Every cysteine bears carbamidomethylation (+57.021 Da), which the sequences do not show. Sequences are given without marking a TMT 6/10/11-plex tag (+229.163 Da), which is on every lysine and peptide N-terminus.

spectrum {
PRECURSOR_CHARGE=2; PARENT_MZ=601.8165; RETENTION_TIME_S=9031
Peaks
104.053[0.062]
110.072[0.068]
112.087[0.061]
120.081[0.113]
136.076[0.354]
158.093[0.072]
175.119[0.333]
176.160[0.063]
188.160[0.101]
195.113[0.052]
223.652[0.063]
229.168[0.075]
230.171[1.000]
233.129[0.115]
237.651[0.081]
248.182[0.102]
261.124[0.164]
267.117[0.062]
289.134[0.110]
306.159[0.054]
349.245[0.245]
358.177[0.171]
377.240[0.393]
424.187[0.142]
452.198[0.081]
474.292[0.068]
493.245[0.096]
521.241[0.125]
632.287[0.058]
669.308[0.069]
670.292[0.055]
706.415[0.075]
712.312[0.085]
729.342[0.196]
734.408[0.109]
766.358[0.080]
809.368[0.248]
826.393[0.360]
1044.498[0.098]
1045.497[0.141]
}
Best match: FPPYYMR
Confidence: 0.99
Molecular formula: C56[13C]4H84N11[15N]O12S
Theoretical neutral mass: 1201.6157 Da
Bonds covered: 6 of 6
Species: Mus musculus
Stretches of unproven order: none
What each peak is:
y(1)+ 175.119
y(2)+ 306.159
y(4)+ 632.287
y(5)+ 729.342
y(6)+ 826.393
b(1)+ 377.240
b(2)+ 474.292
b(4)+ 734.408
y(1)-NH3+ 158.093
y(2)-NH3+ 289.134
y(3)-NH3+ 452.198
y(5)-NH3+ 712.312
y(6)-NH3+ 809.368
a(1)+ 349.245
a(4)+ 706.415
internal PP 195.113
internal PY-CO 233.129
internal PY 261.124
internal PPY 358.177
internal PYY 424.187
internal PPYY 521.241
imm(M) 104.053
imm(R-NH3) 112.087
imm(F) 120.081
imm(Y) 136.076
whole tag 230.171

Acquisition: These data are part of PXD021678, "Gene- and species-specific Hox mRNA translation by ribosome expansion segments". The sample was prepared from Mus musculus. Enzyme: trypsin. Data were collected with HCD fragmentation on LTQ Orbitrap Elite.